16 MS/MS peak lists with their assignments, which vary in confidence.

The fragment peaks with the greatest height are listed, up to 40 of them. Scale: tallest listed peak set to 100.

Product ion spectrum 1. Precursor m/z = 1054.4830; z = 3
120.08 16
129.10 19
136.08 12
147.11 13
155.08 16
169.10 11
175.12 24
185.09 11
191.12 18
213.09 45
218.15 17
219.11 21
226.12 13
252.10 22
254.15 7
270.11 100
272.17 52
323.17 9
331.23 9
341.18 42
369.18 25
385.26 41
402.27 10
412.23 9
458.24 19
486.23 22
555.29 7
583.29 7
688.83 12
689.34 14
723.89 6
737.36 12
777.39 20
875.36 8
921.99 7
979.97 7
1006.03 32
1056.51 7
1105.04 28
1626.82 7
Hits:
1. DPGVPAGPYPPGPPSGVSGPPYNQPMHAS[Phospho]PR isolated at M+1: 0.90
Fragment annotation:
120.08 16 unknown
129.10 19 unknown
136.08 12 imm(Y)
147.11 13 unknown
155.08 16 int(PG)
169.10 11 int(PA)
175.12 24 y(1)
185.09 11 a(2)
191.12 18 unknown
213.09 45 b(2)
218.15 17 unknown
219.11 21 unknown
226.12 13 int(QP)
252.10 22 b(3)-H2O
254.15 7 int(PGV)
270.11 100 b(3)
272.17 52 y(2)
323.17 9 int(PAGP)
331.23 9 unknown
341.18 42 a(4)
369.18 25 b(4)
385.26 41 unknown
402.27 10 unknown
412.23 9 y(4)-H3PO4
458.24 19 unknown
486.23 22 int(PAGPY)
555.29 7 unknown
583.29 7 int(PAGPYP)
688.83 12 y(12)-H3PO4++
689.34 14 unknown
723.89 6 unknown
737.36 12 unknown
777.39 20 y(7)-H3PO4
875.36 8 y(7)
921.99 7 unknown
979.97 7 unknown
1006.03 32 unknown
1056.51 7 y(21)-H3PO4++
1105.04 28 y(22)-H3PO4++
1626.82 7 unknown

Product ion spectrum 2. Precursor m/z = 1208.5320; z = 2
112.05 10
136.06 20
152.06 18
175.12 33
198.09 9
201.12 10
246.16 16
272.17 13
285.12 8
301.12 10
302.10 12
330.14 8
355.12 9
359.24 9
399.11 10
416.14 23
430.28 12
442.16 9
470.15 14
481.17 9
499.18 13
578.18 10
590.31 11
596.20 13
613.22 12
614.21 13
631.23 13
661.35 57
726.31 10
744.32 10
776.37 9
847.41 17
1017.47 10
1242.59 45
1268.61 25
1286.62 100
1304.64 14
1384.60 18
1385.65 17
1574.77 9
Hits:
1. GSANGEDISTVPTATS[Phospho]ADAC[Carbamidomethyl]ALAR isolated at M+1: 0.70
2. GSANGEDISTVPTAT[Phospho]SADAC[Carbamidomethyl]ALAR isolated at M+1: 0.25
Fragment annotation for the leading candidate:
112.05 10 unknown
136.06 20 unknown
152.06 18 unknown
175.12 33 y(1)
198.09 9 b(3)-H2O
201.12 10 int(IS)
246.16 16 y(2)
272.17 13 unknown
285.12 8 unknown
301.12 10 int(NGE)
302.10 12 int(GED)
330.14 8 b(4)
355.12 9 unknown
359.24 9 y(3)
399.11 10 unknown
416.14 23 int(NGED)
430.28 12 y(4)
442.16 9 unknown
470.15 14 unknown
481.17 9 unknown
499.18 13 b(6)-NH3
578.18 10 unknown
590.31 11 y(5)
596.20 13 unknown
613.22 12 b(7)-H2O
614.21 13 b(7)-NH3
631.23 13 b(7)
661.35 57 y(6)
726.31 10 b(8)-H2O
744.32 10 b(8)
776.37 9 y(7)
847.41 17 y(8)
1017.47 10 y(10)-H3PO4
1242.59 45 unknown
1268.61 25 unknown
1286.62 100 y(13)-H3PO4
1304.64 14 unknown
1384.60 18 y(13)
1385.65 17 unknown
1574.77 9 unknown

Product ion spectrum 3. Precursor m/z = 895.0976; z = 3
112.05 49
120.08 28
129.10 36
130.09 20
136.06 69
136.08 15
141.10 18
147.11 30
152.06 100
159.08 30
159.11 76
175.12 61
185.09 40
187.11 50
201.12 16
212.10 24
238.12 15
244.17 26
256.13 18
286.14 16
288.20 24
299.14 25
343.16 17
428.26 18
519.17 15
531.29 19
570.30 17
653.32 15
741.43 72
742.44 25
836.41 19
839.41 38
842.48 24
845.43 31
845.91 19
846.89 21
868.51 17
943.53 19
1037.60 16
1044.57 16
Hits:
1. SVSSSTTTGTAGTVTTTTTTPLS[Phospho]SSLR isolated at M+1: 0.40
2. SVSSSTTTGTAGTVTTTTTTPLSS[Phospho]SLR isolated at M+1: 0.25
3. SVSSSTTTGTAGTVTTTTTTPLSSS[Phospho]LR isolated at M+1: 0.25
Fragment annotation for the leading candidate:
112.05 49 unknown
120.08 28 unknown
129.10 36 unknown
130.09 20 unknown
136.06 69 unknown
136.08 15 unknown
141.10 18 unknown
147.11 30 unknown
152.06 100 unknown
159.08 30 unknown
159.11 76 a(2)
175.12 61 y(1)
185.09 40 unknown
187.11 50 b(2)
201.12 16 unknown
212.10 24 unknown
238.12 15 unknown
244.17 26 unknown
256.13 18 b(3)-H2O
286.14 16 unknown
288.20 24 y(2)
299.14 25 unknown
343.16 17 b(4)-H2O
428.26 18 unknown
519.17 15 unknown
531.29 19 y(5)-H3PO4
570.30 17 unknown
653.32 15 unknown
741.43 72 y(7)-H3PO4
742.44 25 unknown
836.41 19 unknown
839.41 38 y(7)
842.48 24 y(8)-H3PO4
845.43 31 unknown
845.91 19 unknown
846.89 21 unknown
868.51 17 unknown
943.53 19 y(9)-H3PO4
1037.60 16 unknown
1044.57 16 y(10)-H3PO4

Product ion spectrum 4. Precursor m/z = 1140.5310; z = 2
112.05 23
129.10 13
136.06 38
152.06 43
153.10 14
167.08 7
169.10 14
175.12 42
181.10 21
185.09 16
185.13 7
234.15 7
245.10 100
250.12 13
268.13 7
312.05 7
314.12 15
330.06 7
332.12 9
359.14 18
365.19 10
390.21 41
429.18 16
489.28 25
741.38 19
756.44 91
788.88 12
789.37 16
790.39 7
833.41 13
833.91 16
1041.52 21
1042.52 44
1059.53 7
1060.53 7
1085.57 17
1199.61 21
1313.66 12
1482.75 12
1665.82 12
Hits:
1. AISPM[Oxidation]PSPANGGPYS[Phospho]PGLVSQR isolated at M+1: 0.90
Fragment annotation:
112.05 23 unknown
129.10 13 unknown
136.06 38 unknown
152.06 43 unknown
153.10 14 unknown
167.08 7 unknown
169.10 14 unknown
175.12 42 y(1)
181.10 21 unknown
185.09 16 unknown
185.13 7 b(2)
234.15 7 unknown
245.10 100 unknown
250.12 13 unknown
268.13 7 unknown
312.05 7 unknown
314.12 15 int(SPM[Oxidation]-H2O)
330.06 7 unknown
332.12 9 int(SPM[Oxidation])
359.14 18 unknown
365.19 10 unknown
390.21 41 y(3)
429.18 16 int(SPM[Oxidation]P)
489.28 25 y(4)
741.38 19 y(15)-H3PO4++
756.44 91 y(7)
788.88 12 unknown
789.37 16 unknown
790.39 7 unknown
833.41 13 y(17)-H3PO4++
833.91 16 y(17)-H3PO4++ iso1
1041.52 21 unknown
1042.52 44 unknown
1059.53 7 unknown
1060.53 7 unknown
1085.57 17 y(10)-H3PO4
1199.61 21 y(12)-H3PO4
1313.66 12 y(13)-H3PO4
1482.75 12 unknown
1665.82 12 y(17)-H3PO4

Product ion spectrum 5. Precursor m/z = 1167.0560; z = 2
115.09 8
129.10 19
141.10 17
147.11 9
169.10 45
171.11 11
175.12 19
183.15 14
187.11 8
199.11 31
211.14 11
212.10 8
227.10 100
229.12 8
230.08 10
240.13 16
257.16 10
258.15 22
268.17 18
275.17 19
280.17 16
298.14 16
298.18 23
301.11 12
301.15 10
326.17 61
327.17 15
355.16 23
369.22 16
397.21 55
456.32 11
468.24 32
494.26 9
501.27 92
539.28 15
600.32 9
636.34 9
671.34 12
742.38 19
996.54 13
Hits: unassigned

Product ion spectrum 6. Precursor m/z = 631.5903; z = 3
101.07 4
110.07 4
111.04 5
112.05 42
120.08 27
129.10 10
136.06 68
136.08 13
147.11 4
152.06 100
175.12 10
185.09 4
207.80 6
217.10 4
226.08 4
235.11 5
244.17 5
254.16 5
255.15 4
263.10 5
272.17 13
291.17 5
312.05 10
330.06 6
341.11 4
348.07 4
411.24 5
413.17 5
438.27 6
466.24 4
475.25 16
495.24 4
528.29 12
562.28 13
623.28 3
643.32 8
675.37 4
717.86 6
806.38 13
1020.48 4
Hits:
1. LGS[Phospho]SHSNADS[Phospho]TLSPSSGK isolated at M+1: 0.20
2. LGSS[Phospho]HSNADS[Phospho]TLSPSSGK isolated at M+1: 0.15
3. LGSSHS[Phospho]NADS[Phospho]TLSPSSGK isolated at M+1: 0.15
4. LGSSHSNADS[Phospho]T[Phospho]LSPSSGK isolated at M+1: 0.05
Fragment annotation for the leading candidate:
101.07 4 unknown
110.07 4 imm(H)
111.04 5 unknown
112.05 42 unknown
120.08 27 unknown
129.10 10 y(1)-H2O
136.06 68 unknown
136.08 13 unknown
147.11 4 y(1)
152.06 100 unknown
175.12 10 unknown
185.09 4 unknown
207.80 6 unknown
217.10 4 unknown
226.08 4 unknown
235.11 5 unknown
244.17 5 unknown
254.16 5 unknown
255.15 4 unknown
263.10 5 unknown
272.17 13 unknown
291.17 5 y(3)
312.05 10 unknown
330.06 6 unknown
341.11 4 unknown
348.07 4 unknown
411.24 5 unknown
413.17 5 unknown
438.27 6 unknown
466.24 4 unknown
475.25 16 y(5)
495.24 4 unknown
528.29 12 unknown
562.28 13 y(6)
623.28 3 unknown
643.32 8 unknown
675.37 4 y(7)
717.86 6 unknown
806.38 13 unknown
1020.48 4 unknown

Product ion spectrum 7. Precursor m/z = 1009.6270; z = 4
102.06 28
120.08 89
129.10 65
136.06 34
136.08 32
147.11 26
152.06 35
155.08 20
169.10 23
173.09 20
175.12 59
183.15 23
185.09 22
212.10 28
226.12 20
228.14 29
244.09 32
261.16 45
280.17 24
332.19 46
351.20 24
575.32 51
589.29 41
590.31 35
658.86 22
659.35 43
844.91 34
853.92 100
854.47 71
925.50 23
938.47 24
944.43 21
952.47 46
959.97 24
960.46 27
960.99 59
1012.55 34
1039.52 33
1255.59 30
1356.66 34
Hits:
1. INET[Phospho]DTFGPN[Deamidated]EDGDC[Carbamidomethyl]GFEFDEDRDSEEEDGAEAGGK isolated at M+1: 0.25
2. INET[Phospho]DTFGPNEDGDC[Carbamidomethyl]GFEFDEDRDSEEEDGAEAGGK isolated at M+2: 0.10
3. INETDT[Phospho]FGPNEDGDC[Carbamidomethyl]GFEFDEDRDSEEEDGAEAGGK isolated at M+2: 0.10
4. INETDTFGPNEDGDC[Carbamidomethyl]GFEFDEDRDS[Phospho]EEEDGAEAGGK isolated at M+2: 0.10
Fragment annotation for the leading candidate:
102.06 28 imm(E)
120.08 89 imm(F)
129.10 65 y(1)-H2O
136.06 34 unknown
136.08 32 unknown
147.11 26 y(1)
152.06 35 unknown
155.08 20 unknown
169.10 23 unknown
173.09 20 unknown
175.12 59 unknown
183.15 23 unknown
185.09 22 unknown
212.10 28 unknown
226.12 20 unknown
228.14 29 b(2)
244.09 32 unknown
261.16 45 y(3)
280.17 24 unknown
332.19 46 y(4)
351.20 24 unknown
575.32 51 unknown
589.29 41 y(7)
590.31 35 unknown
658.86 22 unknown
659.35 43 unknown
844.91 34 unknown
853.92 100 unknown
854.47 71 unknown
925.50 23 unknown
938.47 24 unknown
944.43 21 unknown
952.47 46 unknown
959.97 24 unknown
960.46 27 unknown
960.99 59 unknown
1012.55 34 unknown
1039.52 33 unknown
1255.59 30 unknown
1356.66 34 unknown

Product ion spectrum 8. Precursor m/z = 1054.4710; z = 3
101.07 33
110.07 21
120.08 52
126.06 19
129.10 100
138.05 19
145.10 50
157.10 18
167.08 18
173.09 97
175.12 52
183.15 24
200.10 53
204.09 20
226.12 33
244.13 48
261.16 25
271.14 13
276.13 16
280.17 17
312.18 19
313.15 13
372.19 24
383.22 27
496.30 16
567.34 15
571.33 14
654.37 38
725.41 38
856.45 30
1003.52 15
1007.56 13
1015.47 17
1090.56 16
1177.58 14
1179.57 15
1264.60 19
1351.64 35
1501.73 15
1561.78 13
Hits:
1. TAAQFSVS[Phospho]PSTFQS[Phospho]PISSSSFMASALAHR isolated at M+1: 0.50
2. TAAQFS[Phospho]VSPSTFQS[Phospho]PISSSSFMASALAHR isolated at M+1: 0.15
3. TAAQFS[Phospho]VS[Phospho]PSTFQSPISSSSFMASALAHR isolated at M+1: 0.10
4. TAAQFSVSPS[Phospho]TFQS[Phospho]PISSSSFMASALAHR isolated at M+1: 0.05
Fragment annotation for the leading candidate:
101.07 33 imm(Q)
110.07 21 imm(H)
120.08 52 imm(F)
126.06 19 unknown
129.10 100 unknown
138.05 19 unknown
145.10 50 a(2)
157.10 18 unknown
167.08 18 unknown
173.09 97 b(2)
175.12 52 y(1)
183.15 24 unknown
200.10 53 int(AQ)
204.09 20 unknown
226.12 33 b(3)-H2O
244.13 48 b(3)
261.16 25 unknown
271.14 13 int(AAQ)
276.13 16 int(QF)
280.17 17 unknown
312.18 19 y(2)
313.15 13 unknown
372.19 24 b(4)
383.22 27 y(3)
496.30 16 y(4)
567.34 15 y(5)
571.33 14 unknown
654.37 38 y(6)
725.41 38 y(7)
856.45 30 y(8)
1003.52 15 y(9)
1007.56 13 unknown
1015.47 17 unknown
1090.56 16 y(10)
1177.58 14 y(11)
1179.57 15 unknown
1264.60 19 y(12)
1351.64 35 y(13)
1501.73 15 unknown
1561.78 13 y(15)

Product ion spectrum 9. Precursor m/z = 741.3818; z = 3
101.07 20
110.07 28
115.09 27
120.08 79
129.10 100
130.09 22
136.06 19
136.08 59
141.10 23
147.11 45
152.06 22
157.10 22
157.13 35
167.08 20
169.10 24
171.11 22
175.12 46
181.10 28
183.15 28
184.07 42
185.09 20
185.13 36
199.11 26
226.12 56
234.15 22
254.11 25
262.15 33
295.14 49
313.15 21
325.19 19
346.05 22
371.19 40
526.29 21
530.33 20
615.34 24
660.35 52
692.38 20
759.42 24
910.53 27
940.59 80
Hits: unassigned

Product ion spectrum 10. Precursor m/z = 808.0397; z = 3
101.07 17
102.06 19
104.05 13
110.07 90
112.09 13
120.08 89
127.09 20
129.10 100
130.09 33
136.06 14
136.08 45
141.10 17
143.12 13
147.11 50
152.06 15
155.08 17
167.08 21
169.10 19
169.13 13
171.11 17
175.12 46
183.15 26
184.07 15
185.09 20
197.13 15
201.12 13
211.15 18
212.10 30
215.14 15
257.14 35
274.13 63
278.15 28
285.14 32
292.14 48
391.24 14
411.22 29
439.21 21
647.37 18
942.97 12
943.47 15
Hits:
1. GPHFPNPLRS[Phospho]PSDGQYAELMK isolated at M+1: 0.60
2. GPHFPNPLRSPS[Phospho]DGQYAELMK isolated at M+1: 0.25
Fragment annotation for the leading candidate:
101.07 17 imm(Q)
102.06 19 imm(E)
104.05 13 imm(M)
110.07 90 imm(H)
112.09 13 imm(R-NH3)
120.08 89 imm(F)
127.09 20 a(2)
129.10 100 y(1)-H2O
130.09 33 y(1)-NH3
136.06 14 unknown
136.08 45 imm(Y)
141.10 17 unknown
143.12 13 unknown
147.11 50 y(1)
152.06 15 unknown
155.08 17 b(2)
167.08 21 int(PS-H2O)
169.10 19 unknown
169.13 13 unknown
171.11 17 unknown
175.12 46 unknown
183.15 26 int(PL-CO)
184.07 15 unknown
185.09 20 int(PS)
197.13 15 unknown
201.12 13 unknown
211.15 18 int(PL)
212.10 30 int(PN)
215.14 15 unknown
257.14 35 int(HF-CO)
274.13 63 b(3)-H2O
278.15 28 y(2)
285.14 32 int(HF)
292.14 48 b(3)
391.24 14 y(3)
411.22 29 a(4)
439.21 21 b(4)
647.37 18 unknown
942.97 12 y(17)-H3PO4++
943.47 15 y(17)-H3PO4++ iso1

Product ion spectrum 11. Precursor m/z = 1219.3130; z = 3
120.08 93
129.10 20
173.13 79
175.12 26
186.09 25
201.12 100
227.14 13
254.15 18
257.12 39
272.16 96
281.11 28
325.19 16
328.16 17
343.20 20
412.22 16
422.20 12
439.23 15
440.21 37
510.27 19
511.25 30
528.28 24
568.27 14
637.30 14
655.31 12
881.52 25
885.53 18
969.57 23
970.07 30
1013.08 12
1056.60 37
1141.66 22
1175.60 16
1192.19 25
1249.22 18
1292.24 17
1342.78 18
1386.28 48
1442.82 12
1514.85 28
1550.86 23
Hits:
1. SLAANAGSISTSLTGISSPAPIRPTQPVPIGGIS[Phospho]LSR isolated at M+2: 0.60
2. SLAANAGSISTSLTGISSPAPIRPTQPVPIGGISLS[Phospho]R isolated at M+2: 0.35
Fragment annotation for the leading candidate:
120.08 93 unknown
129.10 20 unknown
173.13 79 a(2)
175.12 26 y(1)
186.09 25 int(AN)
201.12 100 b(2)
227.14 13 unknown
254.15 18 b(3)-H2O
257.12 39 int(AAN)
272.16 96 b(3)
281.11 28 unknown
325.19 16 b(4)-H2O
328.16 17 y(5)++
343.20 20 b(4)
412.22 16 unknown
422.20 12 unknown
439.23 15 b(5)-H2O
440.21 37 b(5)-NH3
510.27 19 b(6)-H2O
511.25 30 b(6)-NH3
528.28 24 b(6)
568.27 14 b(7)-NH3
637.30 14 unknown
655.31 12 unknown
881.52 25 y(9)-H3PO4
885.53 18 y(17)-H3PO4++
969.57 23 y(19)-H3PO4++
970.07 30 y(19)-H3PO4++ iso1
1013.08 12 y(20)-H3PO4++
1056.60 37 y(21)-H3PO4++
1141.66 22 y(23)-H3PO4++
1175.60 16 unknown
1192.19 25 y(24)-H3PO4++
1249.22 18 unknown
1292.24 17 y(26)-H3PO4++
1342.78 18 y(27)-H3PO4++
1386.28 48 y(28)-H3PO4++
1442.82 12 y(29)-H3PO4++
1514.85 28 y(31)-H3PO4++
1550.86 23 unknown

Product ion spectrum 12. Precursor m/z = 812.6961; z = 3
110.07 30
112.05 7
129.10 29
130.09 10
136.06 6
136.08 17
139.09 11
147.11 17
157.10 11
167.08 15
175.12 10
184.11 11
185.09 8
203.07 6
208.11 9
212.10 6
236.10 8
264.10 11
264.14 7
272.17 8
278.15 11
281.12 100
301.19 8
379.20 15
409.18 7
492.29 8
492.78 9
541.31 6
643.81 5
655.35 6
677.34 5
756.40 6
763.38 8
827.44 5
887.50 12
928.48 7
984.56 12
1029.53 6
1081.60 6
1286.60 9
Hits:
1. S[Phospho]PNQGTNTHSTTTTTATYLTMK: 0.80
Fragment annotation:
110.07 30 imm(H)
112.05 7 unknown
129.10 29 y(1)-H2O
130.09 10 y(1)-NH3
136.06 6 unknown
136.08 17 imm(Y)
139.09 11 unknown
147.11 17 y(1)
157.10 11 unknown
167.08 15 b(2)-H3PO4
175.12 10 unknown
184.11 11 int(PN-CO)
185.09 8 unknown
203.07 6 unknown
208.11 9 unknown
212.10 6 int(PN)
236.10 8 unknown
264.10 11 unknown
264.14 7 unknown
272.17 8 unknown
278.15 11 y(2)
281.12 100 b(3)-H3PO4
301.19 8 unknown
379.20 15 y(3)
409.18 7 b(4)-H3PO4
492.29 8 y(4)
492.78 9 unknown
541.31 6 unknown
643.81 5 unknown
655.35 6 y(5)
677.34 5 unknown
756.40 6 y(6)
763.38 8 unknown
827.44 5 y(7)
887.50 12 unknown
928.48 7 y(8)
984.56 12 unknown
1029.53 6 y(9)
1081.60 6 unknown
1286.60 9 unknown

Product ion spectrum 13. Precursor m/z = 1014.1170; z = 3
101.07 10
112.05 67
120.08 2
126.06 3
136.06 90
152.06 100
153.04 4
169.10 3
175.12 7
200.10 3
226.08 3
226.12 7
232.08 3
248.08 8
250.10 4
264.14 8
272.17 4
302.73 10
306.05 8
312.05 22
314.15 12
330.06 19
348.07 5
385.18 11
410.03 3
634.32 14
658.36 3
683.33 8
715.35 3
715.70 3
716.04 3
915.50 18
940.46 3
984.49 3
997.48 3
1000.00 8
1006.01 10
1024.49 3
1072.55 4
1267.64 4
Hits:
1. NAQAIQQAAGNSS[Phospho]QPQPADS[Phospho]KEAAQAAAR isolated at M+1: 0.35
2. NAQAIQQAAGNS[Phospho]SQPQPADS[Phospho]KEAAQAAAR isolated at M+1: 0.25
Fragment annotation for the leading candidate:
101.07 10 imm(Q)
112.05 67 unknown
120.08 2 unknown
126.06 3 unknown
136.06 90 unknown
152.06 100 unknown
153.04 4 unknown
169.10 3 unknown
175.12 7 y(1)
200.10 3 unknown
226.08 3 unknown
226.12 7 unknown
232.08 3 unknown
248.08 8 unknown
250.10 4 unknown
264.14 8 unknown
272.17 4 unknown
302.73 10 unknown
306.05 8 unknown
312.05 22 unknown
314.15 12 b(3)
330.06 19 unknown
348.07 5 unknown
385.18 11 b(4)
410.03 3 unknown
634.32 14 y(13)-H3PO4++
658.36 3 y(7)
683.33 8 unknown
715.35 3 unknown
715.70 3 unknown
716.04 3 unknown
915.50 18 y(9)
940.46 3 unknown
984.49 3 unknown
997.48 3 unknown
1000.00 8 unknown
1006.01 10 unknown
1024.49 3 unknown
1072.55 4 unknown
1267.64 4 y(13)-H3PO4

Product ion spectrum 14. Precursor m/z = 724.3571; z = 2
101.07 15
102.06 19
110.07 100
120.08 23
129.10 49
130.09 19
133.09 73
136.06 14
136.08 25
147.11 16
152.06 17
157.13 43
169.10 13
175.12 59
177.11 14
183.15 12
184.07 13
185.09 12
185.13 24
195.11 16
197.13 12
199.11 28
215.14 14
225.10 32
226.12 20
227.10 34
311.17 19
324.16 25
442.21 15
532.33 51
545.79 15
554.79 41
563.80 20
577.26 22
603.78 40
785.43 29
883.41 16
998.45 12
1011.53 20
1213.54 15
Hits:
1. GALPPEPSS[Phospho]PLFR: 0.65
2. GALPPEPS[Phospho]SPLFR: 0.15
Fragment annotation for the leading candidate:
101.07 15 a(2)
102.06 19 imm(E)
110.07 100 unknown
120.08 23 imm(F)
129.10 49 unknown
130.09 19 unknown
133.09 73 unknown
136.06 14 unknown
136.08 25 unknown
147.11 16 unknown
152.06 17 unknown
157.13 43 unknown
169.10 13 unknown
175.12 59 y(1)
177.11 14 unknown
183.15 12 unknown
184.07 13 unknown
185.09 12 unknown
185.13 24 unknown
195.11 16 unknown
197.13 12 unknown
199.11 28 unknown
215.14 14 unknown
225.10 32 unknown
226.12 20 unknown
227.10 34 unknown
311.17 19 unknown
324.16 25 int(PPE)
442.21 15 y(7)++
532.33 51 y(4)
545.79 15 unknown
554.79 41 y(10)-H3PO4++
563.80 20 unknown
577.26 22 unknown
603.78 40 y(10)++
785.43 29 y(7)-H3PO4
883.41 16 y(7)
998.45 12 unknown
1011.53 20 y(9)-H3PO4
1213.54 15 unknown

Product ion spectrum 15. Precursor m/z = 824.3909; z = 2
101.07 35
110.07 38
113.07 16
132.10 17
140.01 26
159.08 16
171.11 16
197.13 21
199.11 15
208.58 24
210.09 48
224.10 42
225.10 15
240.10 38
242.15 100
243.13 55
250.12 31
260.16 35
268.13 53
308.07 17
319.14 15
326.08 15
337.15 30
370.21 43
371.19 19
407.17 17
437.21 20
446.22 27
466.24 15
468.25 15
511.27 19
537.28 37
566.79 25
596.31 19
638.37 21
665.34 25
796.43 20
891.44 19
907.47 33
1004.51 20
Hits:
1. ASS[Phospho]PTSLQASHLQQL: 0.80
Fragment annotation:
101.07 35 imm(Q)
110.07 38 imm(H)
113.07 16 unknown
132.10 17 y(1)
140.01 26 unknown
159.08 16 b(2)
171.11 16 unknown
197.13 21 unknown
199.11 15 unknown
208.58 24 unknown
210.09 48 unknown
224.10 42 unknown
225.10 15 unknown
240.10 38 unknown
242.15 100 y(2)-H2O
243.13 55 y(2)-NH3
250.12 31 unknown
260.16 35 y(2)
268.13 53 unknown
308.07 17 b(3)-H2O
319.14 15 unknown
326.08 15 b(3)
337.15 30 unknown
370.21 43 y(3)-H2O
371.19 19 y(3)-NH3
407.17 17 unknown
437.21 20 unknown
446.22 27 unknown
466.24 15 int(SHLQ)
468.25 15 unknown
511.27 19 unknown
537.28 37 unknown
566.79 25 unknown
596.31 19 unknown
638.37 21 y(5)
665.34 25 unknown
796.43 20 y(7)
891.44 19 unknown
907.47 33 y(8)-NH3
1004.51 20 unknown

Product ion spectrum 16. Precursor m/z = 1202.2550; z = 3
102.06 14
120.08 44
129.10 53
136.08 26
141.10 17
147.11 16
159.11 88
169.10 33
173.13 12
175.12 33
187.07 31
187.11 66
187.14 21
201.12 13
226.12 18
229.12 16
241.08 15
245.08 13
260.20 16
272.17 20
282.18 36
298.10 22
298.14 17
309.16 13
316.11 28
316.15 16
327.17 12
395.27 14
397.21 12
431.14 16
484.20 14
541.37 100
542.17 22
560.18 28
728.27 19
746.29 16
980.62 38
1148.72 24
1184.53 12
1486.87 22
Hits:
1. SVEGEEDIVDVTMGNTGSAKPTAS[Phospho]PAPQTLPALLK isolated at M+1: 0.70
2. SVEGEEDIVDVTMGNTGSAKPT[Phospho]ASPAPQTLPALLK isolated at M+1: 0.10
Fragment annotation for the leading candidate:
102.06 14 imm(E)
120.08 44 unknown
129.10 53 y(1)-H2O
136.08 26 unknown
141.10 17 unknown
147.11 16 y(1)
159.11 88 a(2)
169.10 33 b(2)-H2O
173.13 12 int(VT-CO)
175.12 33 unknown
187.07 31 int(EG)
187.11 66 b(2)
187.14 21 y(3)++
201.12 13 int(VT)
226.12 18 int(PQ)
229.12 16 int(VE)
241.08 15 unknown
245.08 13 int(ED)
260.20 16 y(2)
272.17 20 unknown
282.18 36 int(LPA)
298.10 22 int(EGE-H2O)
298.14 17 b(3)-H2O
309.16 13 int(PQT-H2O)
316.11 28 int(EGE)
316.15 16 b(3)
327.17 12 int(PQT)
395.27 14 int(LPAL)
397.21 12 unknown
431.14 16 int(GEED)
484.20 14 b(5)-H2O
541.37 100 y(5)
542.17 22 unknown
560.18 28 unknown
728.27 19 b(7)-H2O
746.29 16 b(7)
980.62 38 y(9)
1148.72 24 y(11)
1184.53 12 unknown
1486.87 22 y(15)-H3PO4

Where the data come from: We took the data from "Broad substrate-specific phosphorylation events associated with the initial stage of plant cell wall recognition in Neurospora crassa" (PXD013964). The specimen is from Neurospora crassa. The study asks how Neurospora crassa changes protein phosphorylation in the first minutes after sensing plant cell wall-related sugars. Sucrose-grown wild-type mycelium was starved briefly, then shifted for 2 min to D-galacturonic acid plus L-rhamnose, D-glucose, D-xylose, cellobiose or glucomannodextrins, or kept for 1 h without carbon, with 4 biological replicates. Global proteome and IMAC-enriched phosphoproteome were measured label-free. Proteolytic enzyme: trypsin. The instrument used was Q Exactive.